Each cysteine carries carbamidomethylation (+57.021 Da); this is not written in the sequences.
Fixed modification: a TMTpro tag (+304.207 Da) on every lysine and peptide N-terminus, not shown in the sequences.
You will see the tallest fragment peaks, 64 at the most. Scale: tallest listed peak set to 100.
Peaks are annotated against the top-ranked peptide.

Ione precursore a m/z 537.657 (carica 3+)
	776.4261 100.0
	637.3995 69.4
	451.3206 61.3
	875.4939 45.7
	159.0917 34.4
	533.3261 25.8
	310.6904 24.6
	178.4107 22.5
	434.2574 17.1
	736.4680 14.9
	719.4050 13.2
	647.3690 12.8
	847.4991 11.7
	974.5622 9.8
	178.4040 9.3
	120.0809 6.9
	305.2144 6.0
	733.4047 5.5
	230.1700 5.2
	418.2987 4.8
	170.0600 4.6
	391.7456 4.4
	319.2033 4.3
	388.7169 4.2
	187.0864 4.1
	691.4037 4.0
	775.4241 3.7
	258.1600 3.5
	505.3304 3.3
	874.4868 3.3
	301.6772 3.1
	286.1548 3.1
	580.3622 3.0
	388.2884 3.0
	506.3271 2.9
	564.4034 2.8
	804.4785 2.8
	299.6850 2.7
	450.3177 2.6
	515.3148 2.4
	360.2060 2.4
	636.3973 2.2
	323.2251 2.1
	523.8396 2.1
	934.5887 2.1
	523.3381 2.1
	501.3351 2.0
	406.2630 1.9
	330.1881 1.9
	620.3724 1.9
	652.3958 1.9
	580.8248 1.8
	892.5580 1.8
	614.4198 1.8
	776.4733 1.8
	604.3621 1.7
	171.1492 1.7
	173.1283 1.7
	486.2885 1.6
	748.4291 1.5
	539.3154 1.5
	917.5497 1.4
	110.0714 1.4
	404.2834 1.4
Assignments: Imm-W 159.0917, int. VW-CO 258.1600, int. VW 286.1548, cleaved tag 305.2144, y2-NH3(2+) 310.6904, y2(2+) 319.2033, a1 406.2630, b1 434.2574, y1 451.3206, a2 505.3304, b2-H2O 515.3148, b2 533.3261, y2-NH3 620.3724, y2 637.3995, a3 691.4037, b3 719.4050, y3 736.4680, a4 748.4291, b4 776.4261, a5 847.4991, b5 875.4939, y5 892.5580, b6 974.5622
Rank 1: EVWGVVWK, probability 99%
PTMs: only the fixed ones
Elemental formula: C66[13C]14H121N13[15N]4O17
Calculated monoisotopic mass: 1609.9477 Da
Cleavages seen: 7 of 7
Protein: Gamma-glutamylcyclotransferase (GGCT, O75223)
Residues: 78-85
Species: Homo sapiens
Specificity: one end was not made by the enzyme
Order not fixed by the main ion series: none

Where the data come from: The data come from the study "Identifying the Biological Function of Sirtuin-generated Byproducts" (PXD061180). This one is from Homo sapiens. Experimental condition: strain: HCT116; material: cell lysate; extract: soluble fraction after 48-58 °C heat gradient; multiplexed treatments: water control, O-acetyl-ADP-ribose, ADP-ribose, nicotinamide, NAD, AMP (1 mM each). Proteins were proteolysed with trypsin. These are HCD spectra acquired on Orbitrap Fusion Lumos.